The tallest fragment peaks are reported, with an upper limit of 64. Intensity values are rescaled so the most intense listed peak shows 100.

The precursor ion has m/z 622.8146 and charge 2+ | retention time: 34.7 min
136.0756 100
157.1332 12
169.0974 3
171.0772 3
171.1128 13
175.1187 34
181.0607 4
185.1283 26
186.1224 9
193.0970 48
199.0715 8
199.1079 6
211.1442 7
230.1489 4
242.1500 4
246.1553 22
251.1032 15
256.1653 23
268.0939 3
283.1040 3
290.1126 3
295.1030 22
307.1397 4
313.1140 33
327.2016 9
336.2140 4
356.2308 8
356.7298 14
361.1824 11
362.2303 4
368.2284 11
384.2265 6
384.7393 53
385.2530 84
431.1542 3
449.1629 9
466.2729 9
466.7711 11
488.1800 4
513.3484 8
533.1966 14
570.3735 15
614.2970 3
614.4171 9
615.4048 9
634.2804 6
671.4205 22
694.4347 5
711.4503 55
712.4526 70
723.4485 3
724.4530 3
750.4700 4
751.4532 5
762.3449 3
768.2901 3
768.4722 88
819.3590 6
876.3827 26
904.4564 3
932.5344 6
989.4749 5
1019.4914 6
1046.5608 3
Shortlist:
1. LAALGGGAGTN(deam)DAR, 95%
Modified residues: deamidation on N11
Molecular formula: C50H85N17O20
Monoisotopic mass: 1243.6157 Da
Explained intensity: 17%
Source protein: PilY1, Type IV fimbrial biogenesis protein (Signal peptide) (pilY1, Q1LBC8)
Location: 870-883
Measured neutral mass: 1243.615 Da
Order not fixed by the main ion series: L1-A2, G7-A8, G9-N11
Ion assignments: 157.1332 is a2, 175.1187 is y1, 185.1283 is b2, 246.1553 is y2, 256.1653 is b3, 361.1824 is y3, 614.2970 is p-NH3 2+, 634.2804 is y6, 762.3449 is y8, 819.3590 is y9, 876.3827 is y10, 989.4749 is y11

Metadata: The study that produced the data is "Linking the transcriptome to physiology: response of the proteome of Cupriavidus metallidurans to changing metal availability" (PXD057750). The sample originates from Cupriavidus metallidurans CH34. Recorded for this sample: medium: Tris-buffered mineral salt medium with sodium gluconate. Protease used: trypsin. Mass spectrometer Orbitrap Exploris 480, fragmentation HCD.